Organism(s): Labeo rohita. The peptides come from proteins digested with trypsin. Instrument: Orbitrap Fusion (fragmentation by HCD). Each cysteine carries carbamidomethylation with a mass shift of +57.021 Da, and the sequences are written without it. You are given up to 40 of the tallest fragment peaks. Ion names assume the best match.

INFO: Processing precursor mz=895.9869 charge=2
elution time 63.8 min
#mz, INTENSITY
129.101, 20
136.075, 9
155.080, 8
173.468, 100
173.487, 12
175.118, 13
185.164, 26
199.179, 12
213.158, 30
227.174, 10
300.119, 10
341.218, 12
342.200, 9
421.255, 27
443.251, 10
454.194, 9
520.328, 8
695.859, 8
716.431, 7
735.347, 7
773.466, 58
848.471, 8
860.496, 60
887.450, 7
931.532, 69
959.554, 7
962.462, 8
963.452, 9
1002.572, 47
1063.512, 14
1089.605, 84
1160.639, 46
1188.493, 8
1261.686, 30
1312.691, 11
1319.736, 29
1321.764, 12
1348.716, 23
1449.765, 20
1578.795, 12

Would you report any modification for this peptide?
No reportable modification.

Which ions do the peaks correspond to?
155.080 = internal-GP, 175.118 = y1, 185.164 = a2, 213.158 = b2, 342.200 = b3, 421.255 = y3, 443.251 = b4, 520.328 = y4, 773.466 = y7, 860.496 = y8, 931.532 = y9, 1002.572 = y10, 1089.605 = y11, 1160.639 = y12, 1261.686 = y13, 1348.716 = y14, 1449.765 = y15, 1578.795 = y16

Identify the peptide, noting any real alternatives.
  LVETSTASAASGPVVFVR: very strong